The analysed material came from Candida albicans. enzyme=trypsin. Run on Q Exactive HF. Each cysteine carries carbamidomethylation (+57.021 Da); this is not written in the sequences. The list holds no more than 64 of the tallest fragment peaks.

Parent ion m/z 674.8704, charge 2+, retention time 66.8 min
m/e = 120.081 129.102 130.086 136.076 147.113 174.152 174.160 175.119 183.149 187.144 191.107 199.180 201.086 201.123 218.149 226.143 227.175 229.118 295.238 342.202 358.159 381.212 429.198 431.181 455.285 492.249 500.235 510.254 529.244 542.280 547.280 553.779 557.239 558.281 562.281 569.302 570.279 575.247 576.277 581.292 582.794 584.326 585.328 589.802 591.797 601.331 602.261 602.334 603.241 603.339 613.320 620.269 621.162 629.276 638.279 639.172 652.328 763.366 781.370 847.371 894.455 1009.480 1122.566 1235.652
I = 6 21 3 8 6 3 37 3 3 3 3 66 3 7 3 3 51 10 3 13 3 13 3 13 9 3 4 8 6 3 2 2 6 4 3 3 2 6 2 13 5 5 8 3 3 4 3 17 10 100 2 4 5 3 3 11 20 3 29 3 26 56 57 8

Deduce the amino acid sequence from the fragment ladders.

The precursor m/z of 674.8704 at charge 2+ translates to a neutral mass of 1347.726 Da.

y ions: C-terminus first, starting mass water plus a proton (19.018):
y1 147.113: +128.095 = K
y2 218.149: +71.036 = A
y3 381.212: +163.063 = Y
y4 510.254: +129.042 = E
y5 581.292: +71.038 = A
y6 652.328: +71.036 = A
y7 781.370: +129.042 = E
y8 894.455: +113.085 = L/I
y9 1009.480: +115.025 = D
y10 1122.566: +113.086 = L/I
y11 1235.652: +113.086 = L/I
Subtracting the last y ion from MH+: 113.08 = L/I

b ladder, read from the N-terminal end, beginning with a proton (1.007):
b2 227.175: +226.168 = maybe L/I + L/I
b4 455.285: +228.110 = a gap, perhaps D + L/I, or E + V, or M + P

The matching peptide is LLIDLEAAEYAK; 1347.729 Da is its calculated mass. The masses do not tell L from I, so that choice is not read from the ladders.

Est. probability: 0.99
Fragment assignments: {"129.102": "y1-H2O", "130.086": "y1-NH3", "136.076": "Y immonium", "147.113": "y1", "199.180": "a2", "201.086": "internal EA", "201.123": "y2-NH3", "218.149": "y2", "227.175": "b2", "229.118": "internal ID", "342.202": "internal LID", "358.159": "internal DLE", "381.212": "y3", "429.198": "internal DLEA", "455.285": "b4", "492.249": "y4-H2O", "510.254": "y4", "581.292": "y5", "652.328": "y6", "763.366": "y7-H2O", "781.370": "y7", "894.455": "y8", "1009.480": "y9", "1122.566": "y10", "1235.652": "y11"}